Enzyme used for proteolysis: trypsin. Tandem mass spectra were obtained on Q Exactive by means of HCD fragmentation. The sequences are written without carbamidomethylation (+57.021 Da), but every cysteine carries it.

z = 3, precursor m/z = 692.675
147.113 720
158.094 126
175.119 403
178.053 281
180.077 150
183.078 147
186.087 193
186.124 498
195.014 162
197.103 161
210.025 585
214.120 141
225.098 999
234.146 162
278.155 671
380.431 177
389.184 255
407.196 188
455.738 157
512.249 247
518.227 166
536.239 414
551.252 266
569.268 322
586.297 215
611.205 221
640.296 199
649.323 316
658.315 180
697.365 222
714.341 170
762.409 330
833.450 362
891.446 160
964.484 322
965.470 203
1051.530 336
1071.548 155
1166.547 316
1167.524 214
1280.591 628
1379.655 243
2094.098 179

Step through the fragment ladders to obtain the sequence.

The precursor's neutral mass is 2075.003 Da, given m/z 692.675 and charge 3+.

In the y series, reading runs from the C-terminus and begins at water plus a proton (19.018):
y1 147.113: +128.095 = K
y2 278.155: +131.042 = M
y3 407.196: +129.041 = E
y4 536.239: +129.043 = E
y5 649.323: +113.084 = L/I
y6 762.409: +113.086 = L/I
y7 833.450: +71.041 = A
y8 964.484: +131.034 = M
y9 1051.530: +87.046 = S
y10 1166.547: +115.017 = D
y11 1280.591: +114.044 = N
y12 1379.655: +99.064 = V
Interval from the last y ion to the full peptide (MH+): 696.36 = a gap that this step does not resolve

The b ladder begins at 1.007 (a proton) and is read from the N-terminus:
b2 225.098: +224.091 = maybe H + S; order not shown
b? 512.249: +287.151 = maybe M + R; order not shown
b? 569.268: +57.019 = G
b? 697.365: +128.097 = K

These singly charged ions give only part of the sequence: {224.091}{287.151}GKVNDSMALLEEMK. Leu and Ile weigh the same, so both are written L.

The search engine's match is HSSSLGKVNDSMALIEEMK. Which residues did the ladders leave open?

224.091: HS, 224.091 by calculation
287.151: SSL, 287.148 by calculation
Its calculated mass is 2075.003 Da, and the precursor gives 2075.003.

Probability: 99%
Annotation:
mz,ion
147.113,y1+
186.124,internal GK
197.103,a2+
214.120,internal VN
225.098,b2+
278.155,y2+
389.184,y3-H2O+
407.196,y3+
455.738,b9++
512.249,b5+
518.227,y4-H2O+
536.239,y4+
551.252,b6-H2O+
569.268,b6+
649.323,y5+
697.365,b7+
762.409,y6+
833.450,y7+
964.484,y8+
965.470,b18++
1051.530,y9+
1166.547,y10+
1280.591,y11+
1379.655,y12+